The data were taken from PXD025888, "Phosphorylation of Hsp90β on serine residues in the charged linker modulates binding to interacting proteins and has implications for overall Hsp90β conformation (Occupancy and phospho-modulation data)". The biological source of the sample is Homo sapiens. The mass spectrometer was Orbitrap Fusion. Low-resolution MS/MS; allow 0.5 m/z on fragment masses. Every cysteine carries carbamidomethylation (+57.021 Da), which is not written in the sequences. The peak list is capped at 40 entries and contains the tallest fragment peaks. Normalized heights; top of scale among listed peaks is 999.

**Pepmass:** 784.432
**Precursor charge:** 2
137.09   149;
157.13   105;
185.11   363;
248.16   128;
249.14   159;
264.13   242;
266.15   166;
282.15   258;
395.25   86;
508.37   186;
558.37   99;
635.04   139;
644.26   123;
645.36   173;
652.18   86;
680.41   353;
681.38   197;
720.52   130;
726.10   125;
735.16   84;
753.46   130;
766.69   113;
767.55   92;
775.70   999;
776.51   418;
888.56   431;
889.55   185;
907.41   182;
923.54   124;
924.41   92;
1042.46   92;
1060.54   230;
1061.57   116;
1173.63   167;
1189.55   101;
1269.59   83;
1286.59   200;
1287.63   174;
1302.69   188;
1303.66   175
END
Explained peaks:
y1 +R[+10.0083] 185.11
y2 +P 282.15
y3 +L 395.25
y5 +NK[+8.0142] 645.36
y7 +NE 888.56
y9 +GD 1060.54
y10 +E 1189.55
y11 +I 1302.69
y12²⁺ +R[+10.0083] 735.16
b2 +VR[+10.0083] 266.15
b4 +IE 508.37
b6 +GD 680.41
b8 +NE 923.54
b10 +NK[+8.0142] 1173.63
b11 +L 1286.59
y2-H2O 264.13
y9-H2O 1042.46
y12-H2O²⁺ 726.10
b2-H2O 248.16
b2-NH3 249.14
b11-NH3 1269.59
parent-H2O²⁺ 775.70
b6 iso1 681.38
y7 iso1 889.55
b8 iso1 924.41
y9 iso1 1061.57
b11 iso1 1287.63
y11 iso1 1303.66
Peptide candidates:
  VR[+10.0083]IEGDNENK[+8.0142]LPR[+10.0083] (99%)
Chemical formula: C46[13C]18H110N12[15N]10O22 | Cleavages seen: 9 of 12 | Taxon: Homo sapiens